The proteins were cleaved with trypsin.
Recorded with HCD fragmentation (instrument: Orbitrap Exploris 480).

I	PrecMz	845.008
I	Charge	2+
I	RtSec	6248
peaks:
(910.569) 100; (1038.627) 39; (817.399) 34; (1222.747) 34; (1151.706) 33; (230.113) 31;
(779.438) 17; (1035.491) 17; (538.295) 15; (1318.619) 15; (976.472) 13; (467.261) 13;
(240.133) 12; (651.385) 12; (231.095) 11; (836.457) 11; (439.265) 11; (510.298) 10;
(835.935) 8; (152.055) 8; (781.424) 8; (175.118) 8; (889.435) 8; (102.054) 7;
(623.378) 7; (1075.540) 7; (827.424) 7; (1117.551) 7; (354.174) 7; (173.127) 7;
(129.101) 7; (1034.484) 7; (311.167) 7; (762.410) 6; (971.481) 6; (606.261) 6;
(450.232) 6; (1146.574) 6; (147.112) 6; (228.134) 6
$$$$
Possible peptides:
* (pyro)-QKNIALQPLEVIIAR | 0.99
Molecular formula: C77H133N21O21 | Explained intensity: 58% | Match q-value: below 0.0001 | Observed mass: 1688.001 Da | Order not shown by the fragments: Q1-K2, P8-A14
Assignments:
- y8, 910.569
- y9, 1038.627
- y11, 1222.747
- y10, 1151.706
- b7, 779.438
- b5, 538.295
- b4, 467.261
- b2, 240.133
- b6, 651.385
- a4, 439.265
- a5, 510.298
- y1, 175.118
- immonium E, 102.054
- b3, 354.174
- b7-NH3, 762.410
- b4-NH3, 450.232
- internal-NI, 228.134
Probable co-eluting peptide: IGTVGDAVSYIEEHAK (2+, m/z 844.93): y1 147.112, y7 889.435, y8 976.472, y9 1075.540, y10 1146.574, y12 1318.619